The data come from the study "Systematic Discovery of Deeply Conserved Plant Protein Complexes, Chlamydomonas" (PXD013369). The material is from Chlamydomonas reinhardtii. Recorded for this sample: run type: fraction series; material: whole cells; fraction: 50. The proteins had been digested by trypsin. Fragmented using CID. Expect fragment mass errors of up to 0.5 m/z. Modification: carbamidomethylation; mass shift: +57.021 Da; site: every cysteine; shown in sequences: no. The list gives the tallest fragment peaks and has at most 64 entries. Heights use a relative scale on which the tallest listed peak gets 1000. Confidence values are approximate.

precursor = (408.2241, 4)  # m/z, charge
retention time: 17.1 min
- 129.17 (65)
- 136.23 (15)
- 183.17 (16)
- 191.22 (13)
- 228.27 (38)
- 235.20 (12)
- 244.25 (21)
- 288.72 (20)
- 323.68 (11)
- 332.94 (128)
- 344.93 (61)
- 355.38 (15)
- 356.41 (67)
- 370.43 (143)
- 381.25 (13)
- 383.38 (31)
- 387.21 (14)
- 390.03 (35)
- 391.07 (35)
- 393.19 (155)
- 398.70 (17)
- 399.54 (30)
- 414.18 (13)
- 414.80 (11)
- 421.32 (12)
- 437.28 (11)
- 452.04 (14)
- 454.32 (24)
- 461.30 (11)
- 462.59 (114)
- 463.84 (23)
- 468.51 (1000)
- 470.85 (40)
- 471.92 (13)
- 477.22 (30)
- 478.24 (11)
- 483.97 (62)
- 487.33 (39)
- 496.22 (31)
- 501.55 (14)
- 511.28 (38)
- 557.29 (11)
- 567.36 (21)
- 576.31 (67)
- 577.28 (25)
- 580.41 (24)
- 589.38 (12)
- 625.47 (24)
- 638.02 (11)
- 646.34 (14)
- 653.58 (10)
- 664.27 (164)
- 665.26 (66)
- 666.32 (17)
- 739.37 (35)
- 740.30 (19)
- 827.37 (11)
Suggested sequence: VKPEIHVYPADHPK
Reliability: very high
Modified residues: none; Formula: C76H116N20O20; Precursor mass error: -0.1 ppm; Matched intensity: 63%; Cleavages seen: 6 of 13; From protein: Uncharacterized protein (CHLRE_06g300800v5, A8INR7); Location: 102-115
Annotated peaks:
129.17 → y1-H2O
228.27 → b2
244.25 → y2
332.94 → y6++
393.19 → y10+++ or b7-H2O++
454.32 → b4
462.59 → y12-H2O+++ or y12-NH3+++
468.51 → y12+++
483.97 → b8++
496.22 → y4
625.47 → b11++
664.27 → y6
665.26 → y6 13C